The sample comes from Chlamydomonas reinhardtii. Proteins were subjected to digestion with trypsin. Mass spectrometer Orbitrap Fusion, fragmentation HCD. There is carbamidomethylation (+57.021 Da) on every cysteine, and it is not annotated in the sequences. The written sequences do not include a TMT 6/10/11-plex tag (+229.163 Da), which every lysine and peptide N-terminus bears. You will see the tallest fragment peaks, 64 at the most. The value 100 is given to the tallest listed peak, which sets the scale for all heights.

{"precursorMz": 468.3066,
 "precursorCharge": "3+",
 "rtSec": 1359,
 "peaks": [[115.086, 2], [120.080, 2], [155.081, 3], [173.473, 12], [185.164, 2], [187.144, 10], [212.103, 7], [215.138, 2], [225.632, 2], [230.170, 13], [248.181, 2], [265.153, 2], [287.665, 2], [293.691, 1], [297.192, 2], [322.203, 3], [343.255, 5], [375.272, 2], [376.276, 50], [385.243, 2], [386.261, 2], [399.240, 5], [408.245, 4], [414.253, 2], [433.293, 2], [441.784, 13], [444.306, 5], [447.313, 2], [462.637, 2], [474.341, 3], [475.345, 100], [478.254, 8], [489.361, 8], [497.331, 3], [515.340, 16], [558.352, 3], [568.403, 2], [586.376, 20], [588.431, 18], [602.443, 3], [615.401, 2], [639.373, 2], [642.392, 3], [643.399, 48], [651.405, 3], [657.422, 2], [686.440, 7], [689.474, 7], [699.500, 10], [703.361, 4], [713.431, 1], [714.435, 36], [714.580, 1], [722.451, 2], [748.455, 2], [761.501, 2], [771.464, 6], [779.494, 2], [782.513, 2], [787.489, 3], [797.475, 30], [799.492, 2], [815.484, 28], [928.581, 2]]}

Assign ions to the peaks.
376.276: y1 +K
475.345: y2 +V
588.431: y3 +I
689.474: y4 +T
343.255: b1 +L
444.306: b2 +T
515.340: b3 +A
586.376: b4 +A
643.399: b5 +G
714.435: b6 +A
815.484: b7 +T
497.331: b3-H2O
797.475: b7-H2O
615.401: a5
686.440: a6
787.489: a7
462.637: p-NH3+++
187.144: internal TI-CO
215.138: internal TI
385.243: internal ATIV
230.170: intact tag

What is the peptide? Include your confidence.
LTAAGATIVK
Conf.: firm, 99%

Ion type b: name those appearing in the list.
b1, b2, b3, b4, b5, b6 and b7.